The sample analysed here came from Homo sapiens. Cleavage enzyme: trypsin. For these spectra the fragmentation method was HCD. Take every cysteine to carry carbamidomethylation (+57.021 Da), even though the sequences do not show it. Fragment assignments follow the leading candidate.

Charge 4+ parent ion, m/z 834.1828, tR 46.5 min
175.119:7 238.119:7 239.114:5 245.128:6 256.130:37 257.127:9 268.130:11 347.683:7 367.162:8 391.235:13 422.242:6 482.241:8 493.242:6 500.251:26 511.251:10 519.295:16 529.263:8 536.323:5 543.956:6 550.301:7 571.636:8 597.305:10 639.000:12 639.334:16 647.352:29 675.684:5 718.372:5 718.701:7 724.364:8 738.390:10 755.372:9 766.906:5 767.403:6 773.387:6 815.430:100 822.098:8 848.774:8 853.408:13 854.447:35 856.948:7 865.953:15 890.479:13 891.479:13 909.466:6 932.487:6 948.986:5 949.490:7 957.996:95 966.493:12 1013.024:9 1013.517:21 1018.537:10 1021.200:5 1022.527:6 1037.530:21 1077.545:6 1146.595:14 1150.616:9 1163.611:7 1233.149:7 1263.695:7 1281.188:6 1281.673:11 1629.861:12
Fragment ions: 175.119 = y1, 724.364 = y5, 853.408 = y6, 966.493 = y7, 1037.530 = y8, 1150.616 = y9, 1263.695 = y10, 738.390 = y12^2, 766.906 = y13^2, 1629.861 = y14, 815.430 = y14^2, 543.956 = y14^3, 865.953 = y15^2, 909.466 = y16^2, 957.996 = y17^2, 639.000 = y17^3, 822.098 = y22^3, 854.447 = y23^3, 529.263 = b6, 773.387 = b8, 1163.611 = b12, 856.948 = y15-H2O^2, 948.986 = y17-H2O^2, 1013.024 = y18-H2O^2, 1013.517 = y18-NH3^2, 1077.545 = y19-NH3^2, 256.130 = b3-H2O, 511.251 = b6-H2O, 755.372 = b8-H2O, 245.128 = int. PF, 257.127 = int. QQ, 367.162 = int. PGPD, 391.235 = int. PPPV, 422.242 = int. PPVQ, 500.251 = int. PGTPF, 519.295 = int. PPPVQ, 550.301 = int. PPVQQ, 597.305 = int. PGTPFP, 647.352 = int. PPPVQQ, 639.334 = y17^3+i, 767.403 = y13^2+i, 949.490 = y17-H2O^2+i
Likeliest peptide: SSVPGTPFPPPVQQPSTPGPDLLALEEEYKR (99%)
Modifications: none | Molecular formula: C151H233N37O48 | Calculated monoisotopic mass: 3332.6929 Da | Matched intensity: 79% | Bonds covered: 17 of 30 | Stretches of unproven order: S1-T6, P7-F8, P10-V12, P20-D21, E27-K30